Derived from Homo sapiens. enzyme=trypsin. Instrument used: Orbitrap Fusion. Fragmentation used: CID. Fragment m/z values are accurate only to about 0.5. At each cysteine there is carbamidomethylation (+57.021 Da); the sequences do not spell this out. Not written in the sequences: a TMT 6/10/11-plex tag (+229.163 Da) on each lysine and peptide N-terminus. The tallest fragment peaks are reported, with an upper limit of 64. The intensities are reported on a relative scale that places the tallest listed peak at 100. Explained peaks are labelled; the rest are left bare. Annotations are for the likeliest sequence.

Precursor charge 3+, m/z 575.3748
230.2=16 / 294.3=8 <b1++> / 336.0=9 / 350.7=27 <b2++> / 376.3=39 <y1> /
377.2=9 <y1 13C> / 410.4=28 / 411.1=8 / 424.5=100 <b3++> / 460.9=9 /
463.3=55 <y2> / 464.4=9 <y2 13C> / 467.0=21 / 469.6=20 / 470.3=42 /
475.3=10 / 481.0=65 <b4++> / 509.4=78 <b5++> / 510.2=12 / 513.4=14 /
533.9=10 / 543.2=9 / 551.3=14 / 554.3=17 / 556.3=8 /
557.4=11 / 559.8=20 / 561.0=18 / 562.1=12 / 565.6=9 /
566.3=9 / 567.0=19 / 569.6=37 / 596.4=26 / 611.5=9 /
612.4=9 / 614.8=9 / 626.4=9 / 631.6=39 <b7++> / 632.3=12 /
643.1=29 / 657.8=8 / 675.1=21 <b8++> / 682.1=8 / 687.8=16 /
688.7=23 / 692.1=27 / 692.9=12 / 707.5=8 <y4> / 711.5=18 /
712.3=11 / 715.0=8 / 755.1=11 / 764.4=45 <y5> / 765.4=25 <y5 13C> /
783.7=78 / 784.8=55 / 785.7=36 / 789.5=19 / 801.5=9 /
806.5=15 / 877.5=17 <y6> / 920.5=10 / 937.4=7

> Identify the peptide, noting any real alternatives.
1) KLFIGMISK | high

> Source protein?
CUGBP Elav-like family member 1 (CELF1, Q92879), residues 109 to 117.

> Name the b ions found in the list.
b1, b2, b3, b4, b5, b7 and b8.

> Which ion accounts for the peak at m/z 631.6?
m/z 631.6 corresponds to b7++, i.e. the first 7 residues (KLFIGMI), charge 2+.

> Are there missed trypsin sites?
Missed cleavages: 1; C-terminal to K1.